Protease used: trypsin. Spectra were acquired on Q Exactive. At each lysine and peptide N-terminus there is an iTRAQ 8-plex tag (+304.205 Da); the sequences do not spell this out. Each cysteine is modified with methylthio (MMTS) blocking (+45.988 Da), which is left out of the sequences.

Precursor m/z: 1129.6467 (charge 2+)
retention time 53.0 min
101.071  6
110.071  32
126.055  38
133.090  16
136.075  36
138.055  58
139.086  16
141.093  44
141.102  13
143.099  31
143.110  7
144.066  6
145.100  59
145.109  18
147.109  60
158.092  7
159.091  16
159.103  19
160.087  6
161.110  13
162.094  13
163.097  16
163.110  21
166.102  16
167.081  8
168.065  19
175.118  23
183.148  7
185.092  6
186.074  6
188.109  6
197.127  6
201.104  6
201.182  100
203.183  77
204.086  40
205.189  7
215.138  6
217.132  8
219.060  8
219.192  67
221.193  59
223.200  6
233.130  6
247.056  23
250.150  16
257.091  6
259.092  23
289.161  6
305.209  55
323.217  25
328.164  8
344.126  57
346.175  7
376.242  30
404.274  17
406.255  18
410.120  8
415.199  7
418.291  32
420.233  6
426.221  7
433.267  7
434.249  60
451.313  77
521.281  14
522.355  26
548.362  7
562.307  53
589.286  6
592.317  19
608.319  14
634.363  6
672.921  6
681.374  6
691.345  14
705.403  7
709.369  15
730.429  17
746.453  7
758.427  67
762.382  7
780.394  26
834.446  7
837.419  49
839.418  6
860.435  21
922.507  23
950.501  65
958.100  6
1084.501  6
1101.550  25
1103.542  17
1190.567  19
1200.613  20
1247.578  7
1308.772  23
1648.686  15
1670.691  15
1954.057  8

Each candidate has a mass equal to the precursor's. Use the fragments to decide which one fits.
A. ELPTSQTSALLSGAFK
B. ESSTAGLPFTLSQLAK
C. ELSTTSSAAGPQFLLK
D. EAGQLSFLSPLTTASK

Option: B; peptide: ESSTAGLPFTLSQLAK.

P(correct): 0.99
What each peak is:
y1+	451.313
y2+	522.355
y9+	1308.772
b1+	434.249
b2+	521.281
b3+	608.319
b4+	709.369
b5+	780.394
b6+	837.419
b7+	950.501
y4-NH3+	746.453
b4-H2O+	691.345
b5-H2O+	762.382
a1+	406.255
a7+	922.507
immonium Q	101.071
tag ion	305.209